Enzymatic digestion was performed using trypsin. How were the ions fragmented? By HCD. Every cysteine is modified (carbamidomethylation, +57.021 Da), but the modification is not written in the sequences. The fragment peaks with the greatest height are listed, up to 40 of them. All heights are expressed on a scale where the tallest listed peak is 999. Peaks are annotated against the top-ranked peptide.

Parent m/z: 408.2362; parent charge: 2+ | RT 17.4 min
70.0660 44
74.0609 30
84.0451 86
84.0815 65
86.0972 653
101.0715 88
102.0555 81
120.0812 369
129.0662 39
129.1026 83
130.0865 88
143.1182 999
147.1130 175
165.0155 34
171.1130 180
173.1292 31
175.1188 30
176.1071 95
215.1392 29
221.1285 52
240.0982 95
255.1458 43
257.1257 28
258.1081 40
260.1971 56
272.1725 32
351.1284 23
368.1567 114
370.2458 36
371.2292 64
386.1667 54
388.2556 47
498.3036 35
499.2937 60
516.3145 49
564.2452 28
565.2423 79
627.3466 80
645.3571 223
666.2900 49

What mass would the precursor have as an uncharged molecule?
It is 814.458 Da, since (m/z − 1.00728) × 2 gives that value.

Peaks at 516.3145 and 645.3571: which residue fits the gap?
Observed 129.0426, residue mass 129.0426, matched to glutamate (E).

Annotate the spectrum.
y1	147.11
y2	260.20
y3	388.26
y4	516.31
y5	645.36
b2	171.11
y1-18	129.10
y1-17	130.09
y3-18	370.25
y3-17	371.23
y4-18	498.30
y5-18	627.35
a2	143.12
internal EQ-18	240.10
internal QQ	257.13
internal EQ	258.11
internal EQQ-18	368.16
internal EQQ	386.17
imm E-18	84.05
imm K-17	84.08
imm L/I	86.10
imm Q	101.07
imm E	102.06

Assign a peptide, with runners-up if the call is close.
  GLEQQLK, confident

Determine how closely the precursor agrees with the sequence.
The calculated m/z equals 408.2347; accordingly, the error equals +3.6 ppm.

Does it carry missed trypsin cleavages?
No missed sites.